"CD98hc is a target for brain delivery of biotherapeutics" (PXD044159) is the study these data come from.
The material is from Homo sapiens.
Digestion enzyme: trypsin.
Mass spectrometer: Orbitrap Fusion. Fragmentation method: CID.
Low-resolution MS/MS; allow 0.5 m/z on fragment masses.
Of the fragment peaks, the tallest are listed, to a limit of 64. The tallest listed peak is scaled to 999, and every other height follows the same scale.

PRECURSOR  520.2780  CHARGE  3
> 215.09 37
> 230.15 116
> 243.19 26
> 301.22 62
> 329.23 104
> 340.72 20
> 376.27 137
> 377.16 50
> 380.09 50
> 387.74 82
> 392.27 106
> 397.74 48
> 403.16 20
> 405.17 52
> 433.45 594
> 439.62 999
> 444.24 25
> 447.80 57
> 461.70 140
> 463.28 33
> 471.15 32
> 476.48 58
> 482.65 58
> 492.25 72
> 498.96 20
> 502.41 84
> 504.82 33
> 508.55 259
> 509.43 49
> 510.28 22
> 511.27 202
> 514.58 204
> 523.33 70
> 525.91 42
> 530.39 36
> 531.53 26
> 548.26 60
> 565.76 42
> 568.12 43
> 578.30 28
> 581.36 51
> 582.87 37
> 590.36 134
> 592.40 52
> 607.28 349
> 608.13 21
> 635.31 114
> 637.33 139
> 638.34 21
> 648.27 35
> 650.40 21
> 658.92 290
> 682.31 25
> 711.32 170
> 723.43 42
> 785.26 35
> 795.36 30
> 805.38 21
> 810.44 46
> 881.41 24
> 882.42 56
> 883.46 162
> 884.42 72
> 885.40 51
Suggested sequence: LEHEYIHNFK[TMT6plex]
Probability correct: 0.99
Competing matches: none in contention
Mods: a TMT 6/10/11-plex tag on K10
Monoisotopic mass: 1557.8143 Da
Explained intensity: 42%
Bond coverage: 9 of 9
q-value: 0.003
Measured neutral mass: 1557.812 Da
Residues the ladder does not order: none
Peak identities: 215.09 -> a2 | 243.19 -> b2 | 376.27 -> y1 | 377.16 -> y1 isotope | 380.09 -> b3 | 387.74 -> y4++ | 439.62 -> y8+++ | 444.24 -> y5++ | 461.70 -> b7++ | 514.58 -> precursor-H2O+++ | 523.33 -> y2 | 525.91 -> y6++ | 590.36 -> y7++ | 592.40 -> b9++ | 637.33 -> y3 | 638.34 -> y3 isotope | 658.92 -> y8++ | 723.43 -> y9++ | 785.26 -> b6